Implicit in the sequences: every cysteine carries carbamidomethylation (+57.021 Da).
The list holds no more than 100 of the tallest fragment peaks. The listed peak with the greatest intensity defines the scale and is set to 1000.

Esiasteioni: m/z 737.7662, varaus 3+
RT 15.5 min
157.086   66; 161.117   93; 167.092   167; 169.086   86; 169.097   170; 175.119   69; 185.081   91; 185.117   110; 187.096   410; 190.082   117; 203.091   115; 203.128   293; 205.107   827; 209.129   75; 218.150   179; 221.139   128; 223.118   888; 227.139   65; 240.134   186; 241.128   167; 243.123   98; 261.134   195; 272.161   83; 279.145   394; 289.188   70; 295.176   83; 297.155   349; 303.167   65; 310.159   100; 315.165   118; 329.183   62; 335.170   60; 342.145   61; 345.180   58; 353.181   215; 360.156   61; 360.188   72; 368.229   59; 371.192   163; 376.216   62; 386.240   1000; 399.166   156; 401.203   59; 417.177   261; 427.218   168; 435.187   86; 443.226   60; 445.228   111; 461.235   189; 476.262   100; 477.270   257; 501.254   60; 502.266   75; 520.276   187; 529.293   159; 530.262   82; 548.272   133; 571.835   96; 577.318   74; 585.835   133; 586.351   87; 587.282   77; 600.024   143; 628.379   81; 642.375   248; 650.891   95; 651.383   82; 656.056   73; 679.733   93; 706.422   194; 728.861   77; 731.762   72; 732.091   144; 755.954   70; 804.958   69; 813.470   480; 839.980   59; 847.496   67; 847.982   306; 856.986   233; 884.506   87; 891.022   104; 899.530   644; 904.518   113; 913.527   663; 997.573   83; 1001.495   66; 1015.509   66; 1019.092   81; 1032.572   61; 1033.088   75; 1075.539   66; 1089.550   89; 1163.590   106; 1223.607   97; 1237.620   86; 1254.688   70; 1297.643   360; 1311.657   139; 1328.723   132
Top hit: HRARAHSIQIIKVDSIPAAK - 99%
Chemical formula: C97H167N33O26; Precursor mass error: +0.3 ppm; Bond coverage: 11 of 19; From protein: Large ribosomal subunit protein eL20 (RpL18A, P41093); Taxon: Drosophila melanogaster; Order taken from the database: H1-Q9
Peaks accounted for: 218.150 y2 | 289.188 y3 | 386.240 y4 | 586.351 y6 | 529.293 b9++ | 585.835 b10++ | 642.375 b11++ | 706.422 b12++ | 755.954 b13++ | 813.470 b14++ | 856.986 b15++ | 913.527 b16++ | 997.573 b18++ | 1033.088 b19++ | 272.161 y3-NH3 | 368.229 y4-H2O | 577.318 b10-NH3++ | 804.958 b14-NH3++ | 847.982 b15-H2O++ | 904.518 b16-H2O++ | 731.762 parent-H2O+++ | 732.091 parent-NH3+++ | 240.134 int. PAA | 329.183 int. SIQ

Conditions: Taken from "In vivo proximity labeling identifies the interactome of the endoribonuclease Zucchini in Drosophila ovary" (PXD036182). This sample is of Drosophila melanogaster origin. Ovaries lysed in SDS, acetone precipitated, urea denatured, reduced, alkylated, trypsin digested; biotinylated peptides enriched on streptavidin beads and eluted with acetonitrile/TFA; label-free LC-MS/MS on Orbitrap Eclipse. Recorded for this sample: material: ovary; genotype: transgenic Zucchini-TurboID; treatment: bait: Zucchini-TurboID; extract: streptavidin-enriched biotinylated peptides. Enzyme: trypsin. The measurements used Orbitrap Eclipse as the mass spectrometer and HCD for fragmentation.